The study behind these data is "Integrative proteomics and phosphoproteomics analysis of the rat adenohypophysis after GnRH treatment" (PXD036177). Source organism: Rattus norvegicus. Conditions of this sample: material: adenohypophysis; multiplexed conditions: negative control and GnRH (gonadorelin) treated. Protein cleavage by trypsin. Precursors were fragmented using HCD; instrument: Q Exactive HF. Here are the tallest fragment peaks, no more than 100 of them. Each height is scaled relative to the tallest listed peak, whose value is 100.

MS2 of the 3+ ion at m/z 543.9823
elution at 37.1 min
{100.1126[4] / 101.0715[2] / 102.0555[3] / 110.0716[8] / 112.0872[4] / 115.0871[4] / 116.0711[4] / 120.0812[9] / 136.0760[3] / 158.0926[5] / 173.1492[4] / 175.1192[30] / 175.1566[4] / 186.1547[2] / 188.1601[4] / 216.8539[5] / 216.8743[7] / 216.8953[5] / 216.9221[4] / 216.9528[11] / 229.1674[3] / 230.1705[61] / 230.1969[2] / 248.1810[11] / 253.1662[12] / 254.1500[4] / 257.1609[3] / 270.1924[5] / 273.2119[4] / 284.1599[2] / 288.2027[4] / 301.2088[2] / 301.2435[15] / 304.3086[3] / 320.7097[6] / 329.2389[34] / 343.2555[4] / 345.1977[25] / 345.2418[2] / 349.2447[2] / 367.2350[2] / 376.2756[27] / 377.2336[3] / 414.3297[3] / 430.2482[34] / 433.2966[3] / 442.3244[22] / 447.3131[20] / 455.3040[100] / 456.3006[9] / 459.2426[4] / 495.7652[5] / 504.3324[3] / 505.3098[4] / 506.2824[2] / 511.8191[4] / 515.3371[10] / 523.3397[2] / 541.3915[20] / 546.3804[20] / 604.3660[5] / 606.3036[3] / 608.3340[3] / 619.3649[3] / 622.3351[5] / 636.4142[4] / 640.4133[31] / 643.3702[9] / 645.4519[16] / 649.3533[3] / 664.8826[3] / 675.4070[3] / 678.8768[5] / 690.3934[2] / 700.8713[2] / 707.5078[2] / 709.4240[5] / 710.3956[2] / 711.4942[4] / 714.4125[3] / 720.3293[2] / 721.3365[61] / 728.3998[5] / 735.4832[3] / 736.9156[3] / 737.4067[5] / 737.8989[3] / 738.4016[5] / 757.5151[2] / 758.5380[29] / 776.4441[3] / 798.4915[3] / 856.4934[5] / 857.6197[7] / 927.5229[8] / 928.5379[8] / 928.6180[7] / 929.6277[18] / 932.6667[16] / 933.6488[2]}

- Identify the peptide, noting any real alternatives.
  (tmt)-N(deam)NFDLRPGVIVR, probability 99%

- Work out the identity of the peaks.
  175.1192 (y1 +R), 640.4133 (y6), 320.7097 (y6²⁺), 455.3040 (y8²⁺ +LR), 643.3702 (y11²⁺ +NFD), 345.1977 (b1 +(tmt)-N(deam)), 459.2426 (b2 +N), 606.3036 (b3 +F), 721.3365 (b4 +D), 495.7652 (b6²⁺ +LR), 622.3351 (b9²⁺ +PGV), 678.8768 (b10²⁺ +I), 158.0926 (y1-NH3), 257.1609 (y2-NH3), 254.1500 (internal PGV), 367.2350 (internal PGVI), 112.0872 (immonium R-NH3), 120.0812 (immonium F), 230.1705 (cleaved tag)

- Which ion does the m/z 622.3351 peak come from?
  The peak at m/z 622.3351 is assigned to b9²⁺, which represents the first 9 residues (NNFDLRPGV), charge 2+.

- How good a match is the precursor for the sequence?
  Calculated m/z 543.9807 implies an error of +3.0 ppm.